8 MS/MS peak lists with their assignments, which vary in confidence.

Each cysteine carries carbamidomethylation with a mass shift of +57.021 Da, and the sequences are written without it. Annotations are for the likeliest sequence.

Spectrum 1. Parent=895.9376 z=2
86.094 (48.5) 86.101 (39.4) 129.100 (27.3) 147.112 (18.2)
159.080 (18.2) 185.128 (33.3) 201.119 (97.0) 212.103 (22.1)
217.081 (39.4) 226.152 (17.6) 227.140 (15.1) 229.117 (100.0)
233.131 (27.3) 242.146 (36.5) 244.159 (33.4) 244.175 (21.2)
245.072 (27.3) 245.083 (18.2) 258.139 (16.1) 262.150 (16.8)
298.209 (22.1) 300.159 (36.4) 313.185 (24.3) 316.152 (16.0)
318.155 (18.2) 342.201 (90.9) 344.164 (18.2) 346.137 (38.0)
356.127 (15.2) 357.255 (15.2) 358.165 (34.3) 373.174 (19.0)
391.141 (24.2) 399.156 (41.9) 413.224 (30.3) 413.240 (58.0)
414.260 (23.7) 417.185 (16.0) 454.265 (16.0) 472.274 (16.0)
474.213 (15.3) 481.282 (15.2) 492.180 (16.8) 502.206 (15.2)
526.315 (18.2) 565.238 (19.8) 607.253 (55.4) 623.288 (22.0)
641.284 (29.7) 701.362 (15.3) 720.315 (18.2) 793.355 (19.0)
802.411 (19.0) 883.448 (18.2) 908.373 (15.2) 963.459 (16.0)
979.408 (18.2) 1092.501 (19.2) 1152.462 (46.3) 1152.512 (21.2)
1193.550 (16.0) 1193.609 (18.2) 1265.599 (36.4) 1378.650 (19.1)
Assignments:
m/z 147.11: y1
m/z 607.25: y5
m/z 1152.46: y10
m/z 1378.65: y12
m/z 229.12: b2
m/z 342.20: b3
m/z 413.24: b4
m/z 526.32: b5
m/z 129.10: y1-H2O
m/z 373.17: y3-H2O
m/z 502.21: y4-H2O
m/z 201.12: a2
m/z 298.21: int. IIA
m/z 86.09: L/I immonium
Ranking:
- DIIAILGMDELSEEDK: 0.90
Protein match: ATP synthase subunit beta (atpD, P0ABB6); Precursor neutral mass: 1789.861 Da; Order not fixed by the main ion series: D1-I2, G7-L11, S12-D15

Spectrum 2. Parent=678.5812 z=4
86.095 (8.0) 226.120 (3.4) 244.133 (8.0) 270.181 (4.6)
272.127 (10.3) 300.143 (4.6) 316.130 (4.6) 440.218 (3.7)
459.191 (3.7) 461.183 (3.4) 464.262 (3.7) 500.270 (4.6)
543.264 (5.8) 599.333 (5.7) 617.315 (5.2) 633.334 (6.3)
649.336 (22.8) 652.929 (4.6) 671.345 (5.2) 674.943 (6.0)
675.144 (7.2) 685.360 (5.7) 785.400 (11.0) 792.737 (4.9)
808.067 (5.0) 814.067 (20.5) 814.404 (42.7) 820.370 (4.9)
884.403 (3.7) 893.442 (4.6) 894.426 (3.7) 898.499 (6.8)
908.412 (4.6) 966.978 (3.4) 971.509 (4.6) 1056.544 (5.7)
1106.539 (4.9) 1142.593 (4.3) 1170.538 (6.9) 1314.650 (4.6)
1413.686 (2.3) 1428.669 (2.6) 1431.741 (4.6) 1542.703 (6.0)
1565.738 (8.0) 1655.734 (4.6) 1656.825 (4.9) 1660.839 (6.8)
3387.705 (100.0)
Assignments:
m/z 649.34: y6
m/z 894.43: y8
m/z 1170.54: y10
m/z 1542.70: y13
m/z 814.07: y21+++
m/z 272.13: b3
m/z 685.36: b7
m/z 814.40: b8
m/z 1056.54: b10
m/z 1413.69: b13
m/z 1106.54: y10-CH4SO
m/z 884.40: y15-NH3++
m/z 440.22: b5-H2O
m/z 244.13: a3
m/z 86.10: L/I immonium
Ranking:
- DGVSVAREIELEDKFENMGAQM[Oxidation]VK: 0.85
Protein match: Chaperonin GroEL (groEL, P0A6F7); Precursor neutral mass: 2710.296 Da; Order not fixed by the main ion series: D1-V3, S4-R7, I9-E10, E12-D13, F15-E16, N17-M18, G19-K24

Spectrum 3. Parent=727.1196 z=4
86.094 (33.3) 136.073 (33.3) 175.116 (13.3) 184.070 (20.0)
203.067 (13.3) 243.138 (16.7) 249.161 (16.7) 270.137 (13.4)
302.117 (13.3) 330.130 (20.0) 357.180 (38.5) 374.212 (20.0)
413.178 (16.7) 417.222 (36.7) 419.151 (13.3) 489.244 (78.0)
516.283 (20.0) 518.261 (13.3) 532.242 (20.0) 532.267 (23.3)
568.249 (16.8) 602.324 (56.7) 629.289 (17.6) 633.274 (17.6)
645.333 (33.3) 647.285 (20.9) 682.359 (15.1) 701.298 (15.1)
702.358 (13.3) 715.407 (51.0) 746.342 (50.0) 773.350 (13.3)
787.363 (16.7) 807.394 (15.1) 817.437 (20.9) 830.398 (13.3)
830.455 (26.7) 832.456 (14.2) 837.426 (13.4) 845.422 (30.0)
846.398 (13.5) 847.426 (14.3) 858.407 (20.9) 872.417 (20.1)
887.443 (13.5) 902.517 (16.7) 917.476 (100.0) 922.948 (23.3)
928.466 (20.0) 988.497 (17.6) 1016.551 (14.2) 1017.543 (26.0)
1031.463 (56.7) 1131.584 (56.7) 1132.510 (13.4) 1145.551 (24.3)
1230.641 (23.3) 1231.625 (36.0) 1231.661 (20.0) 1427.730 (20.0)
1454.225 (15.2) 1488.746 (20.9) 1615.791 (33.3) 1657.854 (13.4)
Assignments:
m/z 175.12: y1
m/z 374.21: y3
m/z 489.24: y4
m/z 602.32: y5
m/z 715.41: y6
m/z 917.48: y8
m/z 1016.55: y9
m/z 1131.58: y10
m/z 1230.64: y11
m/z 702.36: y26++++
m/z 746.34: b7
m/z 845.42: b8
m/z 1031.46: b10
m/z 1427.73: b14-H2O
m/z 357.18: int. LDQ
m/z 86.09: L/I immonium
Ranking:
- VLDDTMAVADILTSMVVDVSDLLDQAR: 0.90
Protein match: Adenylosuccinate synthetase (purA, P0A7D6); Precursor neutral mass: 2904.449 Da; Order not fixed by the main ion series: L2-A7, A9-D10, I11-V16, S20-D21, Q25-A26

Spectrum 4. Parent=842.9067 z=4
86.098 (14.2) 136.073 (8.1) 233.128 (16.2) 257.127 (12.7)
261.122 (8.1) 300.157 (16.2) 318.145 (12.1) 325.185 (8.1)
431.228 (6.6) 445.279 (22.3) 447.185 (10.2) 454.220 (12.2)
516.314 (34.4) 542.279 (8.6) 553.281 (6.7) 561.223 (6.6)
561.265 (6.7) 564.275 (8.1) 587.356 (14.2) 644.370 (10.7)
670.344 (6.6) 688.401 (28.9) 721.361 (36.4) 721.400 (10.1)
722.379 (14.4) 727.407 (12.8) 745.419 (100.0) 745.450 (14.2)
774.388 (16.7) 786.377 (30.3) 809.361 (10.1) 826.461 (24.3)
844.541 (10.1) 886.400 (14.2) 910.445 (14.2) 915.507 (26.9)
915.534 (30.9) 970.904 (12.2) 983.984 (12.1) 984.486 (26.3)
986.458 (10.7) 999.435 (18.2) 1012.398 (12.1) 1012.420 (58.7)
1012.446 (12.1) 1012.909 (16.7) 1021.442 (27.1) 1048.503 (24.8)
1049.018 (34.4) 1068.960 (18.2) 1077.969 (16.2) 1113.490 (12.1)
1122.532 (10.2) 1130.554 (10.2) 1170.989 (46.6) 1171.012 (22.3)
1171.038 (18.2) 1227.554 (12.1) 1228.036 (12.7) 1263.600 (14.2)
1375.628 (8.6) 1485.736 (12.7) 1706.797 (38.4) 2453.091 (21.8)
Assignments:
m/z 445.28: y4
m/z 516.31: y5
m/z 587.36: y6
m/z 688.40: y7
m/z 745.42: y8
m/z 915.53: y10
m/z 970.90: b18++
m/z 1021.44: b19++
m/z 1077.97: b20++
m/z 1113.49: b21++
m/z 1171.01: b22++
m/z 1227.55: b23++
m/z 727.41: y8-H2O
m/z 561.22: b6-H3PO4
m/z 886.40: b17-H3PO4++
m/z 1012.42: b19-H2O++
m/z 1012.91: b19-NH3++
m/z 1068.96: b20-H2O++
m/z 1263.60: b25-H3PO4++
m/z 257.13: int. AGQ
m/z 300.16: int. IAD
m/z 86.10: L/I immonium
m/z 136.07: Y immonium
Ranking:
- DAGYT[Phospho]AVISHRSGETEDATIADLAVGTAAGQIK: 0.35
- DAGYTAVIS[Phospho]HRSGETEDATIADLAVGTAAGQIK: 0.20
- DAGYTAVISHRS[Phospho]GETEDATIADLAVGTAAGQIK: 0.15
- DAGYTAVISHRSGET[Phospho]EDATIADLAVGTAAGQIK: 0.10
Precursor neutral mass: 3367.598 Da

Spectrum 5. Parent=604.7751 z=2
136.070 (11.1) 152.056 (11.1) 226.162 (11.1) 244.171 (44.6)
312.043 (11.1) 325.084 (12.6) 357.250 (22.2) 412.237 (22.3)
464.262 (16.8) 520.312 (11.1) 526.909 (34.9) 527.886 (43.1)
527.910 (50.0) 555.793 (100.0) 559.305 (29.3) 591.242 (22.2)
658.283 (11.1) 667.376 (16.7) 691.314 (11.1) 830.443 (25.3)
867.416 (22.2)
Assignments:
m/z 357.25: y3
m/z 520.31: y4
m/z 667.38: y5
m/z 830.44: y6
m/z 867.42: b8-H3PO4
m/z 555.79: precursor-H3PO4++
Ranking:
- GS[Phospho]GPYFYLPK: 0.98
Protein match: Malate synthase A (aceB, P08997); Precursor neutral mass: 1207.536 Da; Order not fixed by the main ion series: G1-P4, L8-K10

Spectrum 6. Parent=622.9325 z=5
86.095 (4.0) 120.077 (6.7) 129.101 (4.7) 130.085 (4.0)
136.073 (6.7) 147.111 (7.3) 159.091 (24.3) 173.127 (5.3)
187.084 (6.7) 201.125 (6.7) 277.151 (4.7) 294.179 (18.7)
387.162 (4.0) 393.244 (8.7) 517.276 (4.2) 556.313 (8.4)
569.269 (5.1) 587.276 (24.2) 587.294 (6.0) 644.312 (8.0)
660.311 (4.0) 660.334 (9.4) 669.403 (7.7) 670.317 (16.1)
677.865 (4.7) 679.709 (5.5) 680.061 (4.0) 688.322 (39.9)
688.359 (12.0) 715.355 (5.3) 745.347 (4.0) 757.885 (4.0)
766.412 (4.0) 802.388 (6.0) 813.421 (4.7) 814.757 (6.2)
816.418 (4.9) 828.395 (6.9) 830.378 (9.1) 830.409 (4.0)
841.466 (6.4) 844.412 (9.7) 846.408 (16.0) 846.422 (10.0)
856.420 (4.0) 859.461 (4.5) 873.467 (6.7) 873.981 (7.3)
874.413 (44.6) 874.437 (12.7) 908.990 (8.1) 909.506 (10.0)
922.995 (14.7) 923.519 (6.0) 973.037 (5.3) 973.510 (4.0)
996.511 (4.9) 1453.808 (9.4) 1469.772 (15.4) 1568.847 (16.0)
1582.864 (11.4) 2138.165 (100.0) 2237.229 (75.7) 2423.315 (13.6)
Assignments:
m/z 830.41: y9
m/z 1582.86: y16
m/z 679.71: y21+++
m/z 2237.23: y23
m/z 201.13: b2
m/z 874.41: b8
m/z 173.13: a2
m/z 846.42: a8
m/z 86.10: L/I immonium
Ranking:
- SISEITQDSLVQGLGKELPTALAPMAKGNAA: 0.60
Precursor neutral mass: 3109.626 Da

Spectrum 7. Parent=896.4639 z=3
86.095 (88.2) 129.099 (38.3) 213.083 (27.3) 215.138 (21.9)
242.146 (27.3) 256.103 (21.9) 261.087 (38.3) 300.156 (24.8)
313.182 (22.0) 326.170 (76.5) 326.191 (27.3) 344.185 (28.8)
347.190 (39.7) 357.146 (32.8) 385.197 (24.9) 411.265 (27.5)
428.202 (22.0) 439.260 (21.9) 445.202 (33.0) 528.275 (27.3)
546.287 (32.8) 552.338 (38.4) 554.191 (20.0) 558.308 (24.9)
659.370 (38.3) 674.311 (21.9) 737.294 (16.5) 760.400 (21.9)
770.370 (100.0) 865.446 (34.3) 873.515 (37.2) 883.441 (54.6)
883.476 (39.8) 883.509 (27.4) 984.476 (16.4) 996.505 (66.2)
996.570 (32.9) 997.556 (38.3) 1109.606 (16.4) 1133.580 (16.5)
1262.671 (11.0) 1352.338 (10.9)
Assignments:
m/z 347.19: y3
m/z 546.29: y5
m/z 659.37: y6
m/z 873.52: y8
m/z 1133.58: y10
m/z 445.20: b5
m/z 770.37: b8
m/z 883.44: b9
m/z 1109.61: b11
m/z 528.28: y5-H2O
m/z 865.45: b9-H2O
m/z 326.17: int. PDI
m/z 552.34: int. PDIIL
m/z 86.10: L/I immonium
Ranking:
- DSGGKPDIILIATGSEMEITLQAAEK: 0.90
Protein match: Transketolase 2 (tktB, P33570); Precursor neutral mass: 2686.370 Da; Order not fixed by the main ion series: D1-K5, P6-I8, A12-E16, M17-E18, I19-T20, Q22-A23, A24-K26

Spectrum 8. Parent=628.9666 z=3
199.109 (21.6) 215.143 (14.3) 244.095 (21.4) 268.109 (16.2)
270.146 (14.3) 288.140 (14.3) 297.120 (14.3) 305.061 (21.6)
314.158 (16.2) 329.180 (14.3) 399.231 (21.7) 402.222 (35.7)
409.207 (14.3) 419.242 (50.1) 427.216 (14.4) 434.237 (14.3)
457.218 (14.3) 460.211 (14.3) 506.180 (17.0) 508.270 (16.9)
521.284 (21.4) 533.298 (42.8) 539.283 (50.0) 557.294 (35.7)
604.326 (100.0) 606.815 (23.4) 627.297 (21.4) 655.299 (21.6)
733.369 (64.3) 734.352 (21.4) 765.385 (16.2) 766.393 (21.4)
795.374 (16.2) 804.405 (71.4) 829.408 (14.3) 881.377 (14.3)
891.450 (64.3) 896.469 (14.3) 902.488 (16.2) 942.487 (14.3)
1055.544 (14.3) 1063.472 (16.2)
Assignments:
m/z 419.24: y3
m/z 604.33: y5
m/z 733.37: y6
m/z 804.41: y7
m/z 891.45: y8
m/z 881.38: b8
m/z 402.22: y3-NH3
m/z 606.82: y11-H2O++
m/z 244.10: b3-H3PO4
m/z 557.29: b6-H3PO4
m/z 896.47: b9-H3PO4
m/z 1063.47: b10-H2O
Ranking:
- S[Phospho]SSSLLPELSAEANPFR: 0.40
- SSSS[Phospho]LLPELSAEANPFR: 0.25
- SSS[Phospho]SLLPELSAEANPFR: 0.20
- SS[Phospho]SSLLPELSAEANPFR: 0.10
Protein match: Z-ring associated protein G (zapG, P0ADW5); Precursor neutral mass: 1883.878 Da

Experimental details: Taxonomy: Escherichia coli. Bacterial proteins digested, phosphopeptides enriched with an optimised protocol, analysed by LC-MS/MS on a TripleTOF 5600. Protein digestion was performed with trypsin. The instrument was TripleTOF 5600.